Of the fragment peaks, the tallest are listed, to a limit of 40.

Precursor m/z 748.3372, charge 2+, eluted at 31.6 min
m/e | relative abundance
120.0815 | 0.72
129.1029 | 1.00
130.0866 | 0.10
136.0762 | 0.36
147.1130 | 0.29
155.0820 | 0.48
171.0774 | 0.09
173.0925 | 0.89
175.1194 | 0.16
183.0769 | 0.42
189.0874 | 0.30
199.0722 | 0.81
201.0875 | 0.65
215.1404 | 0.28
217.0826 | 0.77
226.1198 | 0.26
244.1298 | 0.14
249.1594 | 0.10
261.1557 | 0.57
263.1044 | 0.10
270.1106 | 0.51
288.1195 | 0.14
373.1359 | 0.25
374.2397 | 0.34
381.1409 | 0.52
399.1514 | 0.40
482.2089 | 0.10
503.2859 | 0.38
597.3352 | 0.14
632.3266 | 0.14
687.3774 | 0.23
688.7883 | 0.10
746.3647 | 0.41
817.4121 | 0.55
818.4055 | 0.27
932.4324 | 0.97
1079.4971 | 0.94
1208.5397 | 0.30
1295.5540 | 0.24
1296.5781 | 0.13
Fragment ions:
ion	m/z
y1	147.1130
y2	261.1557
y3	374.2397
y4	503.2859
y5	632.3266
y6	746.3647
y7	817.4121
y8	932.4324
y9	1079.4971
y10	1208.5397
b2	201.0875
b3	288.1195
y1-H2O	129.1029
y1-NH3	130.0866
y2-NH3	244.1298
b2-H2O	183.0769
b3-H2O	270.1106
b4-H2O	399.1514
a2	173.0925
internal-SE-CO	189.0874
internal-SE-H2O	199.0722
internal-SE	217.0826
internal-FD	263.1044
internal-NEE	373.1359
immonium F	120.0815
Peptide call: EASEFDANEELNK (99%)
Elemental formula: C62H94N16O27; Mass error: +8.3 ppm; Matched intensity: 78%; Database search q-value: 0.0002; Neutral mass: 1494.660 Da

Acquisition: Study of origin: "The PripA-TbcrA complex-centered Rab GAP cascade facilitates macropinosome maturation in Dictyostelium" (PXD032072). Origin (species): Dictyostelium discoideum. Proteins were proteolysed with trypsin. Spectra were recorded on Q Exactive using HCD fragmentation.